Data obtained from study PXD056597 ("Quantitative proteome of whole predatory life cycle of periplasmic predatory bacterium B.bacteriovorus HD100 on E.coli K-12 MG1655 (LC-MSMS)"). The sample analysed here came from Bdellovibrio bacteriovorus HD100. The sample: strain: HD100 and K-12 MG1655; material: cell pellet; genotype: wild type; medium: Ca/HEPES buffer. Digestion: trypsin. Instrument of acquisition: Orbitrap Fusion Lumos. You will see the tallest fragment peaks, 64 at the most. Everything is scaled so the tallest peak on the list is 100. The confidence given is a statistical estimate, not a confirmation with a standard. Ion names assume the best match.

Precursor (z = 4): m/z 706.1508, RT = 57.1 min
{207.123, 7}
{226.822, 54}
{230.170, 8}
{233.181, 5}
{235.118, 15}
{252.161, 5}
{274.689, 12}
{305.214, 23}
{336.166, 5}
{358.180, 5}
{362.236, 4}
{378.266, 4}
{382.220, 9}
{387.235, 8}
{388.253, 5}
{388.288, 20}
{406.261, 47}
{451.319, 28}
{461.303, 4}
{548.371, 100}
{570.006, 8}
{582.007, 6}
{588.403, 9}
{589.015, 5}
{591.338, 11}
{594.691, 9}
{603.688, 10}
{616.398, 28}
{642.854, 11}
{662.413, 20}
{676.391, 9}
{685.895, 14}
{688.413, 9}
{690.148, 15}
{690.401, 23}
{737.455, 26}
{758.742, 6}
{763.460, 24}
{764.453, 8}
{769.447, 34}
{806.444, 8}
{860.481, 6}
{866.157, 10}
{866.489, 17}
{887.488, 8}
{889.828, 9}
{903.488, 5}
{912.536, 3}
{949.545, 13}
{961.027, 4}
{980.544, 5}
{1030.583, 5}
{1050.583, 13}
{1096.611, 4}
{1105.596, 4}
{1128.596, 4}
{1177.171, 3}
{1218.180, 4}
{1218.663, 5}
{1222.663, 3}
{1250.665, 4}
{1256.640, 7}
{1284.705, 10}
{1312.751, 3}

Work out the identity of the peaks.
y1 +K[+304.2071] = 451.319, y2 +P = 548.371, y2 2+ = 274.689, y3 +N = 662.413, y4 +T = 763.460, y5 +W = 949.545, y6 +T = 1050.583, y8 +PH = 1284.705, y8 2+ = 642.854, y11 2+ +NEK[+304.2071] = 980.544, b1 +[+304.2071]-T = 406.261, b3 +PI = 616.398, b7 = 1105.596, b8 2+ +K[+304.2071] = 769.447, b10 3+ +PH = 591.338, b14 3+ = 758.742, b14-H2O 2+ = 1128.596, a1 = 378.266, a3 = 588.403, p-CH4SO 4+ = 690.148, internal-PH-CO = 207.123, internal-PH = 235.118, internal-PHT = 336.166, internal-PIM[+15.9949] = 358.180, internal-NEK[+304.2071] = 676.391, whole tag = 305.214, p-CH4SO 4+ isotope = 690.401

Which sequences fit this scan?
1. [+304.2071]-TPIM[+15.9949]VNEK[+304.2071]PHTWTNPK[+304.2071], 99%

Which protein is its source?
Lipoprotein (Bd3070, Q6MIS8), residues 159 to 174.

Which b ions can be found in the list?
b1, b3, b7, b8, b10 and b14.

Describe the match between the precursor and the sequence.
Calculated m/z: 706.1517; error: -1.3 ppm.

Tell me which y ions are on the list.
y1, y2, y3, y4, y5, y6, y8 and y11.